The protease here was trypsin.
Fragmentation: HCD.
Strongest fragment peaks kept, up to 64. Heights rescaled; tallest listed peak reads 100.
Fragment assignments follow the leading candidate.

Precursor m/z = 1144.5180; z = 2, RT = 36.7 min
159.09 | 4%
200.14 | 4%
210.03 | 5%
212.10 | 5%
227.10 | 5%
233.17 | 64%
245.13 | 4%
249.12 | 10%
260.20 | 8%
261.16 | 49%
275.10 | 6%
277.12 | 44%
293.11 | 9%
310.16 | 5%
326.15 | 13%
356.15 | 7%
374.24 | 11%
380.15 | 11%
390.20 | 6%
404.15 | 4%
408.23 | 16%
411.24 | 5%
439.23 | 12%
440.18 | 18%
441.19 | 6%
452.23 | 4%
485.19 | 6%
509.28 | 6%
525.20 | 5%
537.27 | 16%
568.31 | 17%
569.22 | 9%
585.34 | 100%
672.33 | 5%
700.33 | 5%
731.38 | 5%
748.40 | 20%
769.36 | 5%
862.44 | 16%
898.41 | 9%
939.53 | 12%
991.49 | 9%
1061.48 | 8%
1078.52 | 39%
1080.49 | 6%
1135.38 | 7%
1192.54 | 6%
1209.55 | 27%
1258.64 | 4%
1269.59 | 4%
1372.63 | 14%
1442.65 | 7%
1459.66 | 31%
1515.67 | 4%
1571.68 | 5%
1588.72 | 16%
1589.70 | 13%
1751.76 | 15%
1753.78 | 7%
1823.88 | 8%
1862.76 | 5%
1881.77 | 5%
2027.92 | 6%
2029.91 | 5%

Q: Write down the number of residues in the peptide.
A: Length: 18 residues.

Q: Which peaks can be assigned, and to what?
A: [(212.10, "internal PN"), (233.17, "a2"), (249.12, "internal FE-CO"), (260.20, "y2"), (261.16, "b2"), (275.10, "internal EY-H2O"), (277.12, "internal FE"), (293.11, "internal EY"), (326.15, "internal PNN"), (374.24, "y3"), (390.20, "internal IFE"), (408.23, "b3"), (439.23, "internal PNNL"), (509.28, "a4"), (537.27, "b4"), (568.31, "y5-NH3"), (569.22, "internal FEYE"), (585.34, "y5"), (700.33, "b5"), (731.38, "y6-NH3"), (748.40, "y6"), (862.44, "y7"), (898.41, "b7-H2O"), (991.49, "y8"), (1061.48, "b8-H2O"), (1078.52, "y9"), (1192.54, "y10-NH3"), (1209.55, "y10"), (1372.63, "y11"), (1442.65, "y12-NH3"), (1459.66, "y12"), (1571.68, "y13-NH3"), (1588.72, "y13"), (1751.76, "y14")]

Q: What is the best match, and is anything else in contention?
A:
* FIFEYESYMSENYPNNLK | 99%

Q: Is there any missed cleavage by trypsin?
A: Missed cleavages: none.

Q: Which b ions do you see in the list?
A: b2, b3, b4 and b5.

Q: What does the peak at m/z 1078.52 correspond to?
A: The peak at m/z 1078.52 belongs to y9, i.e. the last 9 residues (SENYPNNLK), charge 1+.